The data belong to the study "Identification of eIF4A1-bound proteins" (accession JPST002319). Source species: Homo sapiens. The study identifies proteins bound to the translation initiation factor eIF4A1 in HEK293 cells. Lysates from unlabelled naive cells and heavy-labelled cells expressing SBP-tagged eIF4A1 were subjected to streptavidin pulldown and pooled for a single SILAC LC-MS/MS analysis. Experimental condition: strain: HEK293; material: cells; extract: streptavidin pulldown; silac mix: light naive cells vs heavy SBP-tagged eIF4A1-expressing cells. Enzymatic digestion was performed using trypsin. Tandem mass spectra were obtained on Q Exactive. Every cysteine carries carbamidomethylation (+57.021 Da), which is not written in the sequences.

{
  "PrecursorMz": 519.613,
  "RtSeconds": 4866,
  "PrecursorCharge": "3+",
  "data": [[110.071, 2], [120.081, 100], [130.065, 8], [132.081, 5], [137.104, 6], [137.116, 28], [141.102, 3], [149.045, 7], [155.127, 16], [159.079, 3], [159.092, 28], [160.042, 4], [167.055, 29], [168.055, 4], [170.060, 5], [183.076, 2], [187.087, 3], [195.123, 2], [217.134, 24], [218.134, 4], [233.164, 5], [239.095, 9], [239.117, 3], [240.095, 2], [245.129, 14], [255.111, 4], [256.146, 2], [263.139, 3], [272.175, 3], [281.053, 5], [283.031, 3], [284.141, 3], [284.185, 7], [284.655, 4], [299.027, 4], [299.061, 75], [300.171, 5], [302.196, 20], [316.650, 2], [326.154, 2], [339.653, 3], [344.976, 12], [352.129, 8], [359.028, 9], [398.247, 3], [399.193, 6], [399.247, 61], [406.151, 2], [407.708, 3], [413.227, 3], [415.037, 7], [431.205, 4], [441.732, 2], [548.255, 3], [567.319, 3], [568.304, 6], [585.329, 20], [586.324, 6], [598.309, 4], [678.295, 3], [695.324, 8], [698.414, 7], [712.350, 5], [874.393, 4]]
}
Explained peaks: [(155.127, "y1"), (302.196, "y2"), (399.247, "y3"), (585.329, "y4"), (698.414, "y5"), (284.185, "b2"), (413.227, "b3"), (598.309, "b5"), (712.350, "b6"), (137.116, "y1-H2O"), (567.319, "y4-H2O"), (568.304, "y4-NH3"), (284.655, "y4-NH3 2+"), (695.324, "b6-NH3"), (217.134, "int PF-CO"), (245.129, "int PF"), (256.146, "int WP-CO"), (272.175, "int LW-CO"), (284.141, "int WP"), (300.171, "int LW"), (431.205, "int WPF"), (120.081, "F immonium"), (159.092, "W immonium")]
Best candidate: FK(+8)EANNFLWPFK(+8) (confidence 99%)
PTMs: a heavy SILAC label on K2 and a heavy SILAC label on K12 | Elemental formula: C65[13C]12H105N13[15N]4O17 | Calculated monoisotopic mass: 1555.8158 Da | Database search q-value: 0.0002 | Protein: Large ribosomal subunit protein uL30 (RPL7, P18124) | Position in protein: 201-212 | Residues the ladder does not order: F1-K2, A4-N5